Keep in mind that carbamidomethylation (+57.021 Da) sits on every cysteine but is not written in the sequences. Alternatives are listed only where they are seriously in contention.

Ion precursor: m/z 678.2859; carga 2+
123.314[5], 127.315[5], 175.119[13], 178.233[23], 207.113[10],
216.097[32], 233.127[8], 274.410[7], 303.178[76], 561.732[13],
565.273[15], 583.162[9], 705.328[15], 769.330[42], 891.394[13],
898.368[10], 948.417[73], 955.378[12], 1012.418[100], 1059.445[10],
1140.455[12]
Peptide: TNQGGEGM[Oxidation]FDQR (99%)
Formula: C53H82N18O22S; Monoisotopic mass: 1354.5572 Da; Error: +0.1 ppm; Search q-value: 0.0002; From protein: Puff-specific protein Bx42 (LOC113507589, A0A7E5X0L7); Protein positions: 407-418; Order not shown by the fragments: T1-N2, G7-M8, F9-D10
Labelled peaks:
m/z 175.119: y1
m/z 216.097: b2
m/z 303.178: y2
m/z 561.732: y10-H2O 2+
m/z 565.273: y4
m/z 705.328: y6-CH4SO
m/z 769.330: y6
m/z 891.394: y8-CH4SO
m/z 898.368: y7
m/z 948.417: y9-CH4SO
m/z 955.378: y8
m/z 1012.418: y9
m/z 1140.455: y10

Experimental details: Species listed for the study: Spodoptera frugiperda and Trichoplusia ni. Conditions of this sample: strain: High Five; material: cells; extract: tryptic peptides, high pH reversed-phase prefractionated; method: MaxQuant Andromeda peak list, HCD FTMS. Proteins were digested with trypsin. Note that fragments of known charge are reported as if singly charged.